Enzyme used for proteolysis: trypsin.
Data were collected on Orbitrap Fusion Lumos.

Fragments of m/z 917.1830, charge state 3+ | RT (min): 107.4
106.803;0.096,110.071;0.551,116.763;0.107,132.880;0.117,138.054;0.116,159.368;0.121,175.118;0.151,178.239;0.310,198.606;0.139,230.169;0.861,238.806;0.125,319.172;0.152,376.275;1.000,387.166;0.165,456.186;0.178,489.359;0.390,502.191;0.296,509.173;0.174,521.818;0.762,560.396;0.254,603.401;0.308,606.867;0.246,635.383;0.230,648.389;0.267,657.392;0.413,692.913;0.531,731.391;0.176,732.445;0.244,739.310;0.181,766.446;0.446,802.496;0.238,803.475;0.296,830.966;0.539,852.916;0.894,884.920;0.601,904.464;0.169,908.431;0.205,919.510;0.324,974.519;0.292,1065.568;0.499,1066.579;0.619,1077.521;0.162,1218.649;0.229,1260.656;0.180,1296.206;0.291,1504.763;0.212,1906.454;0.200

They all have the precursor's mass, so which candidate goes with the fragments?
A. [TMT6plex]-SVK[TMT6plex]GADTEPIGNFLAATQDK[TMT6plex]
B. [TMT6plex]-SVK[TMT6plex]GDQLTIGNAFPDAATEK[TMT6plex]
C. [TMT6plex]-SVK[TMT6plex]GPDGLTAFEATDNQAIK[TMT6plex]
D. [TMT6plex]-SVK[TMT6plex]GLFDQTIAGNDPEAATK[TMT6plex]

Pick C, [TMT6plex]-SVK[TMT6plex]GPDGLTAFEATDNQAIK[TMT6plex]. Totals of matched b and y ions: 1 for A, 1 for B, 12 for C and 1 for D.

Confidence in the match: 0.99
Annotated peaks:
y1: 376.275
tag ion: 230.169
b6++: 521.818
b12++: 830.966
b10++: 692.913
b11++: 766.446
b9++: 657.392
y2: 489.359
b15++: 974.519
b9-H2O++: 648.389
y3: 560.396
b8++: 606.867
y5: 802.496
y9: 1218.649